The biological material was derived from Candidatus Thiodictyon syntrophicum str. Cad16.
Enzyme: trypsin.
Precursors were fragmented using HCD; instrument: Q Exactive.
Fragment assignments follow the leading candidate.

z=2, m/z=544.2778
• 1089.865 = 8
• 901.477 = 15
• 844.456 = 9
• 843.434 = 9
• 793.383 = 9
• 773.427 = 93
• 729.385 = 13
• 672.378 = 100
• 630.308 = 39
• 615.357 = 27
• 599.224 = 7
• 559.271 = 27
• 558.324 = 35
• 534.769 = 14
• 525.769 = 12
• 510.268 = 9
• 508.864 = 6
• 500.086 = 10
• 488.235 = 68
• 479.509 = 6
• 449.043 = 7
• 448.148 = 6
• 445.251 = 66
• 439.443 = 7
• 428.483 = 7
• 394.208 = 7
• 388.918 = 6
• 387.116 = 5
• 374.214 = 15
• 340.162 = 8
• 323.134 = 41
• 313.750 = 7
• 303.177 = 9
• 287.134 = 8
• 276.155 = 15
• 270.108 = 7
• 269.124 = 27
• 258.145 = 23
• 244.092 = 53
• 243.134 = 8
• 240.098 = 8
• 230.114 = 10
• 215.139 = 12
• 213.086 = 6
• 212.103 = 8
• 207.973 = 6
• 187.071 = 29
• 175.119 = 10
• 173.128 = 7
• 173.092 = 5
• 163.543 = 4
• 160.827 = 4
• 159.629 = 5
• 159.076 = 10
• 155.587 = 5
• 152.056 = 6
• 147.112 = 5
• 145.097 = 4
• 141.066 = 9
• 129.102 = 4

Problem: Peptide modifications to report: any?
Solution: No.

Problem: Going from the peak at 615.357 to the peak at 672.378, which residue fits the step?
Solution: It works out to 57.021, which fits glycine (G) (residue mass 57.021).

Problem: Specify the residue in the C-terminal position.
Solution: Arginine (R)

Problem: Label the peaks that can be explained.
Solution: {"y1": 175.119, "y3": 303.177, "y4": 374.214, "y5": 445.251, "y7": 615.357, "y8": 672.378, "y9": 773.427, "y10": 844.456, "y11": 901.477, "b2": 187.071, "b3": 244.092, "a2": 159.076, "AT-CO internal": 145.097, "AT internal": 173.092, "GAT-H2O internal": 212.103, "GAT internal": 230.114, "GATG internal": 287.134}

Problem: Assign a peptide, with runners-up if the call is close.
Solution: ADGATGAVAAGAR - 99%

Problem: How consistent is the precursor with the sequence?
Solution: Computed m/z 544.2782, giving -0.7 ppm error.

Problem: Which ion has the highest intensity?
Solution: The annotation at m/z 672.378 is y8, which stands for the last 8 residues (GAVAAGAR), charge 1+.

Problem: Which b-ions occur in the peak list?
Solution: b2 and b3.

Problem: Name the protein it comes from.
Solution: LysM domain-containing protein (THSYN_30970, A0A2K8UIJ3), residues 762 to 774.